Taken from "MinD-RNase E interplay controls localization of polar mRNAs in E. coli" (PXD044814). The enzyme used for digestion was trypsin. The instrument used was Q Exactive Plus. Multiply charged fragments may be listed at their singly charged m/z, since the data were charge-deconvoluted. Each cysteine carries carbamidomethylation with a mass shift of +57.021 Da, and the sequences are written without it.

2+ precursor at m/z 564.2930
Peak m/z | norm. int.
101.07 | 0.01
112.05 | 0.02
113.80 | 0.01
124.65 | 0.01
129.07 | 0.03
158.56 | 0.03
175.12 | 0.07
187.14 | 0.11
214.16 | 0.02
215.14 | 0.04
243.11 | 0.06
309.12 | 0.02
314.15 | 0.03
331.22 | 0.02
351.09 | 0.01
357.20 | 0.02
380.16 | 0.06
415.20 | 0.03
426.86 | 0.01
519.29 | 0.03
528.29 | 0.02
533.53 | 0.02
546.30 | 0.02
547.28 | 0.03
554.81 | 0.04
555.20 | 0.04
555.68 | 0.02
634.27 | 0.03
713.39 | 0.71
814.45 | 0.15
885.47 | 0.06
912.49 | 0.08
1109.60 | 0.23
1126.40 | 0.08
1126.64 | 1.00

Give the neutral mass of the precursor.
The neutral mass is 1126.571 Da, from (m/z − 1.00728) × 2.

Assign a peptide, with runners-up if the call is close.
AGNATPELAQR
Estimated probability: 99%

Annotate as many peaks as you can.
* 713.39 = y6
* 814.45 = y7
* 175.12 = y1
* 885.47 = y8
* 243.11 = b3
* 129.07 = b2
* 314.15 = b4
* 415.20 = b5
* 357.20 = y6^2+
* 101.07 = a2

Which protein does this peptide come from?
Ribose-phosphate pyrophosphokinase (prs, P0A719), residues 8 to 18.